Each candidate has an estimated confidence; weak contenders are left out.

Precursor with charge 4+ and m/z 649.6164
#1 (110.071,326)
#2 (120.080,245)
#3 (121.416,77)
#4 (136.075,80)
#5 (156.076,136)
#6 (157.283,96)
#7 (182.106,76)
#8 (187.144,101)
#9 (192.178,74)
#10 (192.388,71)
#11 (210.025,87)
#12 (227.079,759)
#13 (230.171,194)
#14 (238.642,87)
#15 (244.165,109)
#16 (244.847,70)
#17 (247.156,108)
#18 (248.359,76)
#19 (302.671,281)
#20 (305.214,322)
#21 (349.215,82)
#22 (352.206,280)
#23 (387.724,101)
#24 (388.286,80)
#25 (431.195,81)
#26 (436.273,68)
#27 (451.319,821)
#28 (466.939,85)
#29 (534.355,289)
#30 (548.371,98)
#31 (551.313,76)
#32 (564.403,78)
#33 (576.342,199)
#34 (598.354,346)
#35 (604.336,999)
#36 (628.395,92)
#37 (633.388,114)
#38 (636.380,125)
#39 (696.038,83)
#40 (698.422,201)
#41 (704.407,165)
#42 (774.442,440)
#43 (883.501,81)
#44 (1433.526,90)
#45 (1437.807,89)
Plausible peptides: {"(tmtpro)-GNQVALGGDGQVTLGNIVM(ox)K(tmtpro)": 0.90}
Mods: a TMTpro tag on the N-terminus, oxidation on M19 and a TMTpro tag on K20 | Elemental formula: C99[13C]14H193N27[15N]4O35S | Theoretical neutral mass: 2594.4347 Da | Error: +0.7 ppm | Explained intensity: 41% | Observed mass: 2594.436 Da | Residues whose order the peaks leave open: G1-Q3, V4-A5, L6-I17
Peak annotations: 604.336 b3, 451.319 y1, 774.442 b5, 598.354 y2, 305.214 whole tag, 534.355 y2-CH4SO, 576.342 a3, 349.215 y3++

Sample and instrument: The protease used was trypsin. Note that the instrument was Orbitrap Exploris 480. Peaks come from MaxQuant's processed lists, in which most multiply charged fragments are given as 1+.